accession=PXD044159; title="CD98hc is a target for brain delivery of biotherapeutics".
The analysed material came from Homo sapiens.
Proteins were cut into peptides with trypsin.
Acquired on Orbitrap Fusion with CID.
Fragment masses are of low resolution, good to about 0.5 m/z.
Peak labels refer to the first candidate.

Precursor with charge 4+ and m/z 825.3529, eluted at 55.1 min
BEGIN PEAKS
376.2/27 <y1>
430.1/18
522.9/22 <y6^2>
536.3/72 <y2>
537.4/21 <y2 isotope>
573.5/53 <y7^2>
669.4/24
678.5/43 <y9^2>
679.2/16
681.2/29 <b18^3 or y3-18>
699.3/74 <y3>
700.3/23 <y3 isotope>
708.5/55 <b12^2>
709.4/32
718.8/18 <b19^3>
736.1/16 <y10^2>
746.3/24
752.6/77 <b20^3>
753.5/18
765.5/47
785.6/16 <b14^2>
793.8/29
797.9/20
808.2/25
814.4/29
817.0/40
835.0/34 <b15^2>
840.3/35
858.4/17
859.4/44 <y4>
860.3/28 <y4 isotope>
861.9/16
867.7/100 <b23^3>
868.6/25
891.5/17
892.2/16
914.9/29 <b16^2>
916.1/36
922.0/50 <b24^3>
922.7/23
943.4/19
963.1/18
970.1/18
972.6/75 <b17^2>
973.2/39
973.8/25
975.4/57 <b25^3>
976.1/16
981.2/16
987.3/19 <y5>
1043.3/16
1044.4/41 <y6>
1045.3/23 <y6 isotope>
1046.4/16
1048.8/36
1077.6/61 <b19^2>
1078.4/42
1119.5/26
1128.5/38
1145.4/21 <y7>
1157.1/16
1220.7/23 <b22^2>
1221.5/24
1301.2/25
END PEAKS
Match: C[Carbamidomethyl]RPC[Carbamidomethyl]DC[Carbamidomethyl]HEAGTAPGVC[Carbamidomethyl]DPLTGQC[Carbamidomethyl]YC[Carbamidomethyl]K[TMT6plex]
ID confidence: 99%
Modified residues: carbamidomethylation on C1, carbamidomethylation on C4, carbamidomethylation on C6, carbamidomethylation on C16, carbamidomethylation on C23, carbamidomethylation on C25 and a TMT 6/10/11-plex tag on K26
Elemental formula: C129[13C]4H209N40[15N]O45S6
Error: +2.1 ppm
Cleavages seen: 12 of 25
Protein match: Laminin subunit alpha-5 (LAMA5, O15230)
Species: Homo sapiens
Order not shown by the fragments: C1-A12, P13-G14, P18-L19